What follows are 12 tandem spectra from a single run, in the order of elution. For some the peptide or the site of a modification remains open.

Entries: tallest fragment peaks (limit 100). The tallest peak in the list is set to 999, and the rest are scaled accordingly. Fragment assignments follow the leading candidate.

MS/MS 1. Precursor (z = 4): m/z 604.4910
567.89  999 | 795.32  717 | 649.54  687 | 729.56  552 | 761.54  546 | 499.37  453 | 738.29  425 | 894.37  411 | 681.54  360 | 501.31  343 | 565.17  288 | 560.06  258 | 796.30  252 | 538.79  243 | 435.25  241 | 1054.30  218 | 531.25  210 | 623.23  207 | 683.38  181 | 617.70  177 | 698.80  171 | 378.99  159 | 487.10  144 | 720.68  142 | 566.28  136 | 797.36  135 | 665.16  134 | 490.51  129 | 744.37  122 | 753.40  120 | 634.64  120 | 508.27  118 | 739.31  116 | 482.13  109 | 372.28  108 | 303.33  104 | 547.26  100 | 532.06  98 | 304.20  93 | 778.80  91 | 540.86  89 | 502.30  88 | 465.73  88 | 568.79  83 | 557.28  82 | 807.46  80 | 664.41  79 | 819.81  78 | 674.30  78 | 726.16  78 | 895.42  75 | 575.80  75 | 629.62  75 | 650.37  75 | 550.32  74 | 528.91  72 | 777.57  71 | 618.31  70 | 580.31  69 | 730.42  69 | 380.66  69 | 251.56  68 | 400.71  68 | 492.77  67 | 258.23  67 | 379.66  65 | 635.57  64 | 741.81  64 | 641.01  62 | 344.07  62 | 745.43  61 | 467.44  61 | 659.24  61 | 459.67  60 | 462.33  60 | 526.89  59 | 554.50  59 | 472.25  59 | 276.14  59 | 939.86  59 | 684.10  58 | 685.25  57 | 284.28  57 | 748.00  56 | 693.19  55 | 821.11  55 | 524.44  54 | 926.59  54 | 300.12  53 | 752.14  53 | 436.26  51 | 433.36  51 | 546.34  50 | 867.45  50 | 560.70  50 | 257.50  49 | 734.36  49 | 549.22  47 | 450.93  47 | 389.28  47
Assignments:
ion	m/z
y4	565.17
y8++	531.25
y10++	681.54
y11++	761.54
y13+++	560.06
b4	623.23
b5	738.29
b6	795.32
b7	894.37
b8	1054.30
b12++	819.81
a2	276.14
y4-H2O or b12+++	547.26
y4 isotope	566.28
b5 isotope	739.31
b6 isotope	796.30
b7 isotope	895.42
Putative IDs:
1. C(+39.99)C(+57.02)YRDGVC(+57.02)YHQRPDENM(+15.99)R, 0.85
2. anything else, 0.15

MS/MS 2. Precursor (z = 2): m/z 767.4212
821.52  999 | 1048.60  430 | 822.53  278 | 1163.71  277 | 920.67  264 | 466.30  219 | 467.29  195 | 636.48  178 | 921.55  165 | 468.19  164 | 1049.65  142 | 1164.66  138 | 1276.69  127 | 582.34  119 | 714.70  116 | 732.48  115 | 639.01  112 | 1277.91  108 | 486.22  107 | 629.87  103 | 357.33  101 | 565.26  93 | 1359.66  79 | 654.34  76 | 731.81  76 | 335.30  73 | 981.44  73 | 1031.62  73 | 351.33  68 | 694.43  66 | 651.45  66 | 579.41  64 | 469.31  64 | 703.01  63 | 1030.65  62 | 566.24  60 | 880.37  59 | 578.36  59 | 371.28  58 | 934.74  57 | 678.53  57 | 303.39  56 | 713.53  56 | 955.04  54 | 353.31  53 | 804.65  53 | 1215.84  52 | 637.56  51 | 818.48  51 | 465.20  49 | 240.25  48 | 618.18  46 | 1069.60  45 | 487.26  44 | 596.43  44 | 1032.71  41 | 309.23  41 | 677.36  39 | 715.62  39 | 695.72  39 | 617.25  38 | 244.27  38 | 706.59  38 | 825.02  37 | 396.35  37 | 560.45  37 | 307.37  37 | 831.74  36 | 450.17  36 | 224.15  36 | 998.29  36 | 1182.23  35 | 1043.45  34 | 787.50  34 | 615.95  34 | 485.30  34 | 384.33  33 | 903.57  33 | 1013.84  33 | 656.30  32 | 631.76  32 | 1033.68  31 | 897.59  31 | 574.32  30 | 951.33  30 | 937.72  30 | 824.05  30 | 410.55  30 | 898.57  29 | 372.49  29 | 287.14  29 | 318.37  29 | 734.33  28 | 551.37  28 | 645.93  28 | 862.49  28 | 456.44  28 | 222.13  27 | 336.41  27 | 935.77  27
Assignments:
ion	m/z
y2	303.39
y3	466.30
y4	565.26
y5	636.48
y7	821.52
y8	920.67
y9	1048.60
y10	1163.71
y10++	582.34
y11	1276.69
y11++	639.01
b3	371.28
b4	486.22
b6	713.53
b6++	357.33
b12	1359.66
y6-H2O	732.48
y8-NH3	903.57
y9-NH3	1031.62
b2-H2O	240.25
b3-H2O	353.31
b5-H2O	596.43
b8-H2O	880.37
b4 isotope	487.26
y5 isotope	637.56
y7 isotope	822.53
y8 isotope	921.55
y9-NH3 isotope	1032.71
y9 isotope	1049.65
y10 isotope	1164.66
Putative IDs:
1. EKLN(+0.98)QVANAVYKR, 0.65
2. EKLNQVAN(+0.98)AVYKR, 0.25
The site of the modification is ambiguous.

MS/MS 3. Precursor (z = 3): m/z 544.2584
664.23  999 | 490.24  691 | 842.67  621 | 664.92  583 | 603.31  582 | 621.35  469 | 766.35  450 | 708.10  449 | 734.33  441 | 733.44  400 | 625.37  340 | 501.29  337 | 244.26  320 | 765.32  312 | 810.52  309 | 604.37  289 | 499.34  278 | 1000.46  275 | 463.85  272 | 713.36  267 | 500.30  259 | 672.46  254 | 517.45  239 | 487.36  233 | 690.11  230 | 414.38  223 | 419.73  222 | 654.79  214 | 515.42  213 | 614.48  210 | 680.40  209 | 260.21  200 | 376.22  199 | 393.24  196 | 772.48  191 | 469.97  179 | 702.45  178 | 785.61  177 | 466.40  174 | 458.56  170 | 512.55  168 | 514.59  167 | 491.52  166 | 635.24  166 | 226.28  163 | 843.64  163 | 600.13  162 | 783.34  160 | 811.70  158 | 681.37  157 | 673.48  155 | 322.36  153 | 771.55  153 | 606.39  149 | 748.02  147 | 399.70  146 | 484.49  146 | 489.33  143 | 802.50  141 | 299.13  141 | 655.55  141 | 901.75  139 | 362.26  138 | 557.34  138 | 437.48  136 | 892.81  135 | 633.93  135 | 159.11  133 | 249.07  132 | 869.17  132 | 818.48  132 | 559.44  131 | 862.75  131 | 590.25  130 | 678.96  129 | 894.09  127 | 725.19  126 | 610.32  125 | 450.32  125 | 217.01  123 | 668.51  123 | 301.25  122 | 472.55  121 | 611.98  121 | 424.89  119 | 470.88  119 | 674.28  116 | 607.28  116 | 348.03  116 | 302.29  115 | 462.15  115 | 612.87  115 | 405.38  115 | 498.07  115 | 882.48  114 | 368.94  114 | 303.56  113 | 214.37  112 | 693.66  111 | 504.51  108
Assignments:
ion	m/z
y3	376.22
y4	490.24
y5	603.31
y6	702.45
y10++	621.35
y11++	664.92
y12++	708.10
y13++	765.32
b5-H2O	501.29
y5 isotope	604.37
Putative IDs:
1. TNSSQ(+0.98)LHC(+57.02)VLNSNR, 0.55
2. TN(+0.98)SSQLHC(+57.02)VLNSNR, 0.35
The site of the modification is ambiguous.

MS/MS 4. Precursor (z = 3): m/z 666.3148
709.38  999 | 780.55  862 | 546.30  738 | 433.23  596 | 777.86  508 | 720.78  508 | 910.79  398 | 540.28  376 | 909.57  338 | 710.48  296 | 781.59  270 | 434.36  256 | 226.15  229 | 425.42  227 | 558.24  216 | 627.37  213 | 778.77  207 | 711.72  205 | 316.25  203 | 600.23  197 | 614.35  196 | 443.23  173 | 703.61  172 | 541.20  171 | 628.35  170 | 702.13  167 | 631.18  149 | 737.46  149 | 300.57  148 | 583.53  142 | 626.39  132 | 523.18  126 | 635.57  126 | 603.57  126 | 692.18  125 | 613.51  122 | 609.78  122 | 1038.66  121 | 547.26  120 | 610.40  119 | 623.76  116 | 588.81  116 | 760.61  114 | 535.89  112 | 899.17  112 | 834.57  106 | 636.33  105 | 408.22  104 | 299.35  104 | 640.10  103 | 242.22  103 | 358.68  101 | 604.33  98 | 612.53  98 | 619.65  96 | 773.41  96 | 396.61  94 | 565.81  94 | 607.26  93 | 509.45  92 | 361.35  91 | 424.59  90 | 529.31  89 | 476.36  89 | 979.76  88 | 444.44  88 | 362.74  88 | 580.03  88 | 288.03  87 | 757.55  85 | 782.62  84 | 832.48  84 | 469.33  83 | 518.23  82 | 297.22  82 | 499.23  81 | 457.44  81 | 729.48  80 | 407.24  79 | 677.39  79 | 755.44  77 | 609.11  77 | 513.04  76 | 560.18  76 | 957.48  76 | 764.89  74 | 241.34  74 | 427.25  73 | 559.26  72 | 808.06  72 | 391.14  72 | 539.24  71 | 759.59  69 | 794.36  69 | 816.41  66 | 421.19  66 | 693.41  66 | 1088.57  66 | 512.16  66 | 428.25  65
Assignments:
ion	m/z
y4	433.23
y5	546.30
y6	709.38
y7	780.55
y8	909.57
y12++	720.78
y13++	777.86
y15++	899.17
b4	443.23
b5	558.24
b7	773.41
b9	1088.57
y5-NH3	529.31
b5-H2O	540.28
b7-H2O	755.44
y5 isotope	547.26
b5 isotope	559.26
y6 isotope	710.48
y7 isotope	781.59
Putative IDs:
1. EANKN(+0.98)SKWEEAYINSGR, 0.75
2. EAN(+0.98)KNSKWEEAYINSGR, 0.10
3. anything else, 0.15
The site of the modification is ambiguous.

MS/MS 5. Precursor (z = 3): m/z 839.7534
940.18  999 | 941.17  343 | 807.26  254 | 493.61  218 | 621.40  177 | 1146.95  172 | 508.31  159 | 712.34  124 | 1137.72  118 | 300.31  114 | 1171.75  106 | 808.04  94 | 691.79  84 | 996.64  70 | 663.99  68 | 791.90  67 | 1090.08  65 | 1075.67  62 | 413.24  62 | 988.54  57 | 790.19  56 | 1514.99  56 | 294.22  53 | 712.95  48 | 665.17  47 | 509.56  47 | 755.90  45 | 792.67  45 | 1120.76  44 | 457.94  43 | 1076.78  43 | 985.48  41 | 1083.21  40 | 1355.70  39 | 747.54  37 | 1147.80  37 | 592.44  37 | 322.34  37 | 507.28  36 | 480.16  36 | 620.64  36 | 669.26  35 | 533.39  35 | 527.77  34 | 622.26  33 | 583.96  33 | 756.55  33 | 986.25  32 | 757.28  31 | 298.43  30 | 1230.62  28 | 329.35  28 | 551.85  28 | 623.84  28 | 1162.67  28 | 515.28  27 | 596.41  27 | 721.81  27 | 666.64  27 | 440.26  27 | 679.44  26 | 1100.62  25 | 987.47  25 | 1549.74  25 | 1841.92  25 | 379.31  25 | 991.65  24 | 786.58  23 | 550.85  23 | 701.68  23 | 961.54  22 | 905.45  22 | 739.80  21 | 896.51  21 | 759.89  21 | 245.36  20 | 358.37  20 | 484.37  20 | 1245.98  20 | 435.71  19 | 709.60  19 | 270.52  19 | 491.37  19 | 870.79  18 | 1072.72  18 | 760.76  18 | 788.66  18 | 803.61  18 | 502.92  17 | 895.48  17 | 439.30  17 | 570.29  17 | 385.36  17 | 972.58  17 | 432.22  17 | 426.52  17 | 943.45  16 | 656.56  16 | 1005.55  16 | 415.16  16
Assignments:
ion	m/z
y4	515.28
y6++	329.35
y7	786.58
y9++	457.94
y10	985.48
y10++	493.61
y11	1100.62
y11++	550.85
y13++	663.99
y14++	712.34
y15++	755.90
y19++	940.18
y20++	996.64
b24++	1171.75
y9-H2O	896.51
b5-H2O	507.28
b5-NH3	508.31
b10-H2O	988.54
b19-H2O	1841.92
Putative IDs:
1. QPLGELPAEASPPEDAGAEAAPSRR at M+1, 0.99

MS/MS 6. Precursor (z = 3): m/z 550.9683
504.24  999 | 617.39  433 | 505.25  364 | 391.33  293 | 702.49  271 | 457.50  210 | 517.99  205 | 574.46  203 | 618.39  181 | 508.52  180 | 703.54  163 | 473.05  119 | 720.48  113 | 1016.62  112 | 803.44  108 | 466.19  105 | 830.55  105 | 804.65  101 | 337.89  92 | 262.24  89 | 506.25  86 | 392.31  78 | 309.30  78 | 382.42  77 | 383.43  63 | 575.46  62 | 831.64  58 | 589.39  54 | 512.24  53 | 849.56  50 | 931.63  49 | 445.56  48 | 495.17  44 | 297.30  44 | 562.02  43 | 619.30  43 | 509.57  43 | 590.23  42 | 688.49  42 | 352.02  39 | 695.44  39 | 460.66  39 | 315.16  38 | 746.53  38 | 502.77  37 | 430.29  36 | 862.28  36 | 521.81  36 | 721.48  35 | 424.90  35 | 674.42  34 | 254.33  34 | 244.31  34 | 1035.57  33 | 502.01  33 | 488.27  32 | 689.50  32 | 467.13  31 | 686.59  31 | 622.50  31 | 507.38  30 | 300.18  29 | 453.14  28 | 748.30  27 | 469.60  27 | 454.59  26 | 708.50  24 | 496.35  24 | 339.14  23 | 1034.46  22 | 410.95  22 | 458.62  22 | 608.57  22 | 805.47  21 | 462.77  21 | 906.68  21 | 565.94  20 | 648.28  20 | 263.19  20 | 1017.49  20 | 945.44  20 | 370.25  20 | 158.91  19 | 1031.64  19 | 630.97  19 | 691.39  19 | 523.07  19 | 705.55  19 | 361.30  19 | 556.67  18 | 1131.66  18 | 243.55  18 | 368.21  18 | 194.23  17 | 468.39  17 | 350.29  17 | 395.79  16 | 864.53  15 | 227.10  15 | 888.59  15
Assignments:
ion	m/z
y2	262.24
y3	391.33
y4	504.24
y5	617.39
y6	688.49
y7	803.44
y8	931.63
b6	720.48
b7++	424.90
b9++	517.99
b10++	574.46
b12++	695.44
y8-H2O++	457.50
b5-H2O	589.39
b6-H2O	702.49
b7-H2O	830.55
b9-H2O	1016.62
y8++ or a4	466.19
y3 isotope	392.31
y4 isotope	505.25
y5 isotope	618.39
b6-H2O isotope	703.54
b6 isotope	721.48
b7-H2O isotope	831.64
Putative IDs:
1. EQVHLIQN(+0.98)AIIESR, 0.75
2. EQVHLIQ(+0.98)NAIIESR, 0.15
3. anything else, 0.10
The site of the modification is ambiguous.

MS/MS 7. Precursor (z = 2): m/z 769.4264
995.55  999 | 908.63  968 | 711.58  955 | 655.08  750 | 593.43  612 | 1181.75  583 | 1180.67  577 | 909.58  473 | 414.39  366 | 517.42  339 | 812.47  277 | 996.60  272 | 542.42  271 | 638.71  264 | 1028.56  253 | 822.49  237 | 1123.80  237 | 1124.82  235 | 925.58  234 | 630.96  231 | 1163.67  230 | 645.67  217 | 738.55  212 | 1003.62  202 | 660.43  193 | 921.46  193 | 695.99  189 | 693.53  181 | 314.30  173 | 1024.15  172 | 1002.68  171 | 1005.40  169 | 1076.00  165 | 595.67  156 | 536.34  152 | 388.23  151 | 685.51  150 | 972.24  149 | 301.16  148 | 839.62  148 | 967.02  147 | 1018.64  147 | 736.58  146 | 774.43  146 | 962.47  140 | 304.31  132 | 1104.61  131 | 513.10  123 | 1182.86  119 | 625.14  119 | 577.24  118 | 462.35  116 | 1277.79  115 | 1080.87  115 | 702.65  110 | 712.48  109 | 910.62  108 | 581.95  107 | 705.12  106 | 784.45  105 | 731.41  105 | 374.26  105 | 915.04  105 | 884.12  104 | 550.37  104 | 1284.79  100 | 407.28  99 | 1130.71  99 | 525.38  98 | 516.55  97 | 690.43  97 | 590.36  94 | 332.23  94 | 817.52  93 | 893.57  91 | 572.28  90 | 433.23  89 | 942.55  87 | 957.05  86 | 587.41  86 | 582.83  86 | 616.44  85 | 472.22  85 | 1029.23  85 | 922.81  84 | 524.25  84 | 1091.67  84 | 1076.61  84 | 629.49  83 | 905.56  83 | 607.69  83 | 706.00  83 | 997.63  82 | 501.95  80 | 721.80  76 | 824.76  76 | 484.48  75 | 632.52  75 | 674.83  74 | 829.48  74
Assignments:
ion	m/z
y3	407.28
y7	908.63
y8	995.55
y9	1123.80
y10	1180.67
y11++	655.08
y12++	711.58
b4	414.39
b5	542.42
b6	629.49
b9	1002.68
b10	1130.71
b11	1277.79
y4-H2O	517.42
b5-NH3	525.38
y7 isotope	909.58
y8 isotope	996.60
Putative IDs:
1. DLKGKSPFEQFLK at M+1, 0.99

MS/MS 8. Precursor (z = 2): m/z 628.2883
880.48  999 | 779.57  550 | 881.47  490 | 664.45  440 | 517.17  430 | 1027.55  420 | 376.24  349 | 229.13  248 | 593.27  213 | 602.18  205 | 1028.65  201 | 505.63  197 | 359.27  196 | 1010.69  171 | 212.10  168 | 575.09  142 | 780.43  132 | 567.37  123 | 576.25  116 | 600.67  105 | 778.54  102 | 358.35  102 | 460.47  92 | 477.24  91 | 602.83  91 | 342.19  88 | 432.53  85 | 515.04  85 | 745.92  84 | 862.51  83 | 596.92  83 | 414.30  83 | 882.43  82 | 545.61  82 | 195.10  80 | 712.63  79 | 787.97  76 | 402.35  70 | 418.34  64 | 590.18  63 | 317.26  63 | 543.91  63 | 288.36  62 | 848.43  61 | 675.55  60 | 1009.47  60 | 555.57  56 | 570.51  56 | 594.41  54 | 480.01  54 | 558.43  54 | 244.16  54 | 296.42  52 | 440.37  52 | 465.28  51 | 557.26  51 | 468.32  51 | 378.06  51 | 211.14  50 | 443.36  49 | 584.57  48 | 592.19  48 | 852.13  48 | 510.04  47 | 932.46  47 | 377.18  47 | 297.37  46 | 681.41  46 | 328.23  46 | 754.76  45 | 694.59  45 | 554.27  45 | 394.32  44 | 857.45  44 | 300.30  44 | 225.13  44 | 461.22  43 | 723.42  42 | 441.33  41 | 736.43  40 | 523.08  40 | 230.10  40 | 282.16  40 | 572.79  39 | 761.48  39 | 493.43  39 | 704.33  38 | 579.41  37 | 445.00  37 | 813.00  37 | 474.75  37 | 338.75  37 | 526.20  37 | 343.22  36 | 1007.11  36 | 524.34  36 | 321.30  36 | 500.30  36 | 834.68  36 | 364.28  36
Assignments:
ion	m/z
y2	288.36
y3	402.35
y4	517.17
y5	664.45
y6	779.57
y7	880.48
y8	1027.55
b2	229.13
b3	376.24
b4	477.24
y4-NH3	500.30
y6-H2O	761.48
y7-H2O	862.51
b2-H2O	211.14
b2-NH3	212.10
b3-H2O	358.35
b3-NH3	359.27
b3 isotope	377.18
y6 isotope	780.43
y7 isotope	881.47
y8 isotope	1028.65
Putative IDs:
1. NNFTDFN(+0.98)NIR, 0.85
2. NNFTDFNN(+0.98)IR, 0.10
The site of the modification is ambiguous.

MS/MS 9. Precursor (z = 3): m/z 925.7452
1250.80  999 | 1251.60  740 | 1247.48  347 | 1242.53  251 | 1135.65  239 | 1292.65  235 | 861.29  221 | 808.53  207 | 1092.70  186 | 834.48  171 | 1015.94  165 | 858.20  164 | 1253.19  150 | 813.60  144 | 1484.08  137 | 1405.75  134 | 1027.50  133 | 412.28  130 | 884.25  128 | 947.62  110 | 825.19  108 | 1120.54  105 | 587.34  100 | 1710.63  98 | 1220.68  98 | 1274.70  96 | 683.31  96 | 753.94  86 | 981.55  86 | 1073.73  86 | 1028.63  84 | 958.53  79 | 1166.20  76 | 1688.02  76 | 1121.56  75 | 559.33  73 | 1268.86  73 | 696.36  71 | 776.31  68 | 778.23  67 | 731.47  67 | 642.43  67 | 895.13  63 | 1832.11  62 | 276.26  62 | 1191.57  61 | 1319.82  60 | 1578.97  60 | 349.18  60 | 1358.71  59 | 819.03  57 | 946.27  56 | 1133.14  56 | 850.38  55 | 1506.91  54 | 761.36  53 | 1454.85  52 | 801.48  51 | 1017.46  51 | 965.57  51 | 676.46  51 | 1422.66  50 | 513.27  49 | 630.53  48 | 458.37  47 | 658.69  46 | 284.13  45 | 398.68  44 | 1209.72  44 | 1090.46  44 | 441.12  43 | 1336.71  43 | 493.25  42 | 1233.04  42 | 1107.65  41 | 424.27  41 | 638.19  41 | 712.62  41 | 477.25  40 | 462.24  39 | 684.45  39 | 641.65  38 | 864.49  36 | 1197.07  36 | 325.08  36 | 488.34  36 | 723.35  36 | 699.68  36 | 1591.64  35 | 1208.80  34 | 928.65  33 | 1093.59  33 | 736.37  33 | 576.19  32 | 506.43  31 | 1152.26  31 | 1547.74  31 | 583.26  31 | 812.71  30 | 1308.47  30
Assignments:
ion	m/z
y2	284.13
y4	513.27
y5	642.43
y7	813.60
y9	1027.50
y11	1292.65
y13++	778.23
y17++	1015.94
y22++	1250.80
y23+++	858.20
b3	276.26
b5	488.34
y11-H2O	1274.70
y20-H2O++	1135.65
y14++ or y22+++	834.48
y9 isotope	1028.63
Putative IDs:
1. M(+15.99)GAPDSGLAEYLFDKHTLGNENN(+0.98)QH, 0.55
2. M(+15.99)GAPDSGLAEYLFDKHTLGNEN(+0.98)NQH, 0.25
3. M(+15.99)GAPDSGLAEYLFDKHTLGNENNQ(+0.98)H, 0.10
The site of the modification is ambiguous.

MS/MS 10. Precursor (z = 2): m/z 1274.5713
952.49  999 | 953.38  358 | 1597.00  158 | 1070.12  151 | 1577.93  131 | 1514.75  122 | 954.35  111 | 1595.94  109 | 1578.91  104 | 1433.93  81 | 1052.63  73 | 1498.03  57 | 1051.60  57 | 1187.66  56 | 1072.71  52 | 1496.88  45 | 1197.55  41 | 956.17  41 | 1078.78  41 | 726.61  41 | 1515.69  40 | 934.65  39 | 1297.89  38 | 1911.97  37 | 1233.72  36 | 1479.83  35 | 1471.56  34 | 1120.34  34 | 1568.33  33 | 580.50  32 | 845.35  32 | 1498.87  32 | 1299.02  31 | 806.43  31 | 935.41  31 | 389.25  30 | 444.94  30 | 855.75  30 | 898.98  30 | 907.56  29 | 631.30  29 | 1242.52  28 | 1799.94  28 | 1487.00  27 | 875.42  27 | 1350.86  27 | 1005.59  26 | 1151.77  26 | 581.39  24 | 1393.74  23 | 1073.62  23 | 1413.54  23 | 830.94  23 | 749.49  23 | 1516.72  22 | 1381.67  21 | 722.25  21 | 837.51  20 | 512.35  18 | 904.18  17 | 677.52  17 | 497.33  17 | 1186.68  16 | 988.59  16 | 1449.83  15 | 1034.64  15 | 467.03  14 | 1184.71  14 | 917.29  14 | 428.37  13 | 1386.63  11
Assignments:
ion	m/z
y5	726.61
y6	855.75
y7	952.49
y8	1051.60
y10	1297.89
y12	1514.75
y15	1799.94
y18++	1070.12
y19++	1151.77
b13	1498.03
b14	1597.00
y7-H2O	934.65
y12-H2O	1496.88
b11-H2O	1233.72
b12-NH3	1381.67
b13-H2O	1479.83
y7 isotope	953.38
y10 isotope	1299.02
b13 isotope	1498.87
y12 isotope	1515.69
Putative IDs:
1. VFYPELGN(+0.98)LGC(+57.02)M(+15.99)VVPEC(+57.02)NNYR, 0.85
2. anything else, 0.15

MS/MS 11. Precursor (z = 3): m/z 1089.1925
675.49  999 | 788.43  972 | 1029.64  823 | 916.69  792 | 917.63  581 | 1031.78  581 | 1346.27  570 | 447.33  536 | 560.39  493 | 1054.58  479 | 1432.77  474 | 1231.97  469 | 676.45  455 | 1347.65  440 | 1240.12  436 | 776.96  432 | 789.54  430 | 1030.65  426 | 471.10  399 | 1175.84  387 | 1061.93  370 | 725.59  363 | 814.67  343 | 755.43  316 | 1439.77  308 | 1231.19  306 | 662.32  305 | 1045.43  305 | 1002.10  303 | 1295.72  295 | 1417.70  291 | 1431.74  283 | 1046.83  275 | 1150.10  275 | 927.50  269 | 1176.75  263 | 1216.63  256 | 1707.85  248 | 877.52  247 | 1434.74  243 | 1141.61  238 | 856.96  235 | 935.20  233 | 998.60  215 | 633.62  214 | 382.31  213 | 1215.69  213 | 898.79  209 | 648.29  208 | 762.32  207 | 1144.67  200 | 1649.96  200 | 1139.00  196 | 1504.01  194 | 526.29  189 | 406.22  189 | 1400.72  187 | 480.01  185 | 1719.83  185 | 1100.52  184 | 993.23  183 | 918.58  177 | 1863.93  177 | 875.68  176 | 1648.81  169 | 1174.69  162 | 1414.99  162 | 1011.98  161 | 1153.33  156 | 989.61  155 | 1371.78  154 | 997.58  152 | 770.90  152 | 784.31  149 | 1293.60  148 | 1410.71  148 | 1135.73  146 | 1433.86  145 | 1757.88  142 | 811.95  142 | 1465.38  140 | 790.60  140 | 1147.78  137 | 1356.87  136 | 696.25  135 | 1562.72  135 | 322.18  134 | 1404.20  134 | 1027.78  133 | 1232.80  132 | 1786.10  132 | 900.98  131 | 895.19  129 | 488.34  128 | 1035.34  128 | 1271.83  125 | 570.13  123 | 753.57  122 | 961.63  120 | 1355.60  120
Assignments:
ion	m/z
y4	447.33
y5	560.39
y6	675.49
y7	788.43
y8	916.69
y9	1029.64
y10	1215.69
y12	1431.74
y20++	1139.00
y21++	1174.69
y22++	1231.97
b4	471.10
b9	989.61
b12	1347.65
b14	1562.72
b21++	1175.84
b18++ or a9	961.63
y6 isotope	676.45
y7 isotope	789.54
y8 isotope	917.63
y9 isotope	1030.65
Putative IDs:
1. LDNQGKFN(+0.98)AWTAQSNSASEWLQIDLGSQR, 0.55
2. LDN(+0.98)QGKFNAWTAQSNSASEWLQIDLGSQR, 0.20
3. LDNQ(+0.98)GKFNAWTAQSNSASEWLQIDLGSQR, 0.15
The site of the modification is ambiguous.

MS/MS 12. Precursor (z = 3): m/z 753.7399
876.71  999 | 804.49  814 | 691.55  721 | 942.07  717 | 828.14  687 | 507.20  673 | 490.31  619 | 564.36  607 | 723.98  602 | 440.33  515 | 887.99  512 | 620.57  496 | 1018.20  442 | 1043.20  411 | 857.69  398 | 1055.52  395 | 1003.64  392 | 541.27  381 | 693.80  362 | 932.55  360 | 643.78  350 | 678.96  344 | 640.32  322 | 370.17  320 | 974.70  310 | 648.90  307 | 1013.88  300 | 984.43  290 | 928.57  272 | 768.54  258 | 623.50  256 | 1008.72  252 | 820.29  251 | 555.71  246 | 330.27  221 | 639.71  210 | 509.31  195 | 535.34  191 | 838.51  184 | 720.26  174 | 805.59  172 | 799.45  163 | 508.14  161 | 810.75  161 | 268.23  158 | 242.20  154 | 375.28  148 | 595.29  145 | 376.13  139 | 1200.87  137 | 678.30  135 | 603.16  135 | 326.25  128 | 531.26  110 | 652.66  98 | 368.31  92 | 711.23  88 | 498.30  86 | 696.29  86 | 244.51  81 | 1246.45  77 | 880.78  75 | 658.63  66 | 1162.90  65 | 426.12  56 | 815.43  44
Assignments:
ion	m/z
y4	507.20
y5	620.57
y6	691.55
y7	804.49
y8	932.55
y9	1003.64
y11	1246.45
b7	815.43
b10++	564.36
b15++	820.29
b19++	1043.20
y3-H2O	375.28
y4 isotope	508.14
y7 isotope	805.59
Putative IDs:
1. DLKESLEVVNQ(+0.98)AQLALNFAR, 0.45
2. DLKESLEVVN(+0.98)QAQLALNFAR, 0.30
3. DLKESLEVVNQAQLALNFAR at M+1, 0.20

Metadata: The analysed material came from Sus scrofa domesticus. Conditions of this sample: strain: Pietrain; material: epididymal spermatozoa; health: mature fertile; fraction: gel band 15; extract: SDS extraction, SDS-PAGE in-gel tryptic digest. The sample was digested using trypsin. Which instrument and fragmentation? LTQ Orbitrap Velos and CID. The fragment scans are low resolution (about ±0.5 m/z).